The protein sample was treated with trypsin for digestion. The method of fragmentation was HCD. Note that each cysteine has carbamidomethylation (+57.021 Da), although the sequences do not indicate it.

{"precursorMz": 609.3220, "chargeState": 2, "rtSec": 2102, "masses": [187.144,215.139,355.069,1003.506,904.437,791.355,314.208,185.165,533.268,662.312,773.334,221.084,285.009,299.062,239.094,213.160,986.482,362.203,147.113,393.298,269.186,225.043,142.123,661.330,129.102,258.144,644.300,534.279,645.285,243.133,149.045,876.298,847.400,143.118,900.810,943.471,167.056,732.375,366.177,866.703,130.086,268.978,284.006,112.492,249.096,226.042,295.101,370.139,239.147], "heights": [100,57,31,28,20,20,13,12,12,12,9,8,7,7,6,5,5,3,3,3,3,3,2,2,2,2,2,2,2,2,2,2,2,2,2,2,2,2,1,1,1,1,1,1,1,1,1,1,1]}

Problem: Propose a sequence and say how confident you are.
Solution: TIVLQ(deam)EGNSQK [confident, 99%]

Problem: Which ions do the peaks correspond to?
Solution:
y1-H2O 129.102
y1-NH3 130.086
y1 147.113
int IV-CO 185.165
a2 187.144
int IV 213.160
b2 215.139
int LQ(deam) 243.133
y2-NH3 258.144
b3 314.208
y3 362.203
y5 533.268
y6-H2O 644.300
y6-NH3 645.285
y6 662.312
y7 791.355
y8 904.437
b9 943.471
y9-NH3 986.482
y9 1003.506

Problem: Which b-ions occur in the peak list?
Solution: b2, b3 and b9.

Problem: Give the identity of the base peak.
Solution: At m/z 187.144: a2, corresponding to the first 2 residues (TI), charge 1+, minus CO.